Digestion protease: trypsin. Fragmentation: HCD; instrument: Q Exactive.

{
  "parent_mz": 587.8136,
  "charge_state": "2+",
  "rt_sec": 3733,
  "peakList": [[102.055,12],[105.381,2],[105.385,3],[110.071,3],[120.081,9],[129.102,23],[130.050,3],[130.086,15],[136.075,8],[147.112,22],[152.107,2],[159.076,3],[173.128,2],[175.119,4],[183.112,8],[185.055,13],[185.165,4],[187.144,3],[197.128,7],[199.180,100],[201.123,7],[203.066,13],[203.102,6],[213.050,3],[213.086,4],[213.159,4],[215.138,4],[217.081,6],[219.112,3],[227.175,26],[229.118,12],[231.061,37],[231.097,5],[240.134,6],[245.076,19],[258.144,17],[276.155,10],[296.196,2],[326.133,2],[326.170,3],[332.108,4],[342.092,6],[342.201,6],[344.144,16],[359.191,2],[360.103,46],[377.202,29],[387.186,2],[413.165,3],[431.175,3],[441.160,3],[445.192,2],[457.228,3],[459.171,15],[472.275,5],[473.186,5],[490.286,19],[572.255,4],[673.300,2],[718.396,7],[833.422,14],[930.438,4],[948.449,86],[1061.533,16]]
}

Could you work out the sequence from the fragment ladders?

The precursor at m/z 587.8136 with charge 2+ has a neutral mass of 1173.613 Da.

Beginning at water plus a proton (19.018), read the y ions from the C-terminus:
y1 147.112: +128.094 = K
y2 276.155: +129.043 = E
y3 377.202: +101.047 = T
y4 490.286: +113.084 = L/I
y6 718.396: +228.110 = a gap that could be D + L/I, or E + V, or M + P
y7 833.422: +115.026 = D
y8 948.449: +115.027 = D
y9 1061.533: +113.084 = L/I
End of the y ladder to MH+: 113.09 = L/I

We read the b series from the N-terminus, starting from a proton (1.007):
b2 227.175: +226.168 = possibly L/I + L/I
b3 342.201: +115.026 = D
b4 457.228: +115.027 = D

So far the sequence reads LLDD[228.110]LTEK, with masses in place of the unread parts. Each L may be isoleucine.

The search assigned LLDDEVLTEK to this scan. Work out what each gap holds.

228.110 Da is EV, whose residues add up to 228.111.
Peptide mass: 1173.613 Da (calculated).

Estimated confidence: near certain
Labelled peaks: imm E at 102.055 | y1-H2O at 129.102 | y1-NH3 at 130.086 | y1 at 147.112 | VL-CO internal at 185.165 | LT-CO internal at 187.144 | LT-H2O internal at 197.128 | a2 at 199.180 | LD-CO internal at 201.123 | DD-CO internal at 203.066 | TE-CO internal at 203.102 | TE-H2O internal at 213.086 | VL internal at 213.159 | LT internal at 215.138 | DE-CO internal at 217.081 | b2 at 227.175 | LD internal at 229.118 | DD internal at 231.061 | TE internal at 231.097 | DE internal at 245.076 | y2-H2O at 258.144 | y2 at 276.155 | DDE-H2O internal at 342.092 | b3 at 342.201 | LDD internal at 344.144 | y3-H2O at 359.191 | DDE internal at 360.103 | y3 at 377.202 | b4 at 457.228 | DDEV internal at 459.171 | y4-H2O at 472.275 | LDDE internal at 473.186 | y4 at 490.286 | y6 at 718.396 | y7 at 833.422 | y8-H2O at 930.438 | y8 at 948.449 | y9 at 1061.533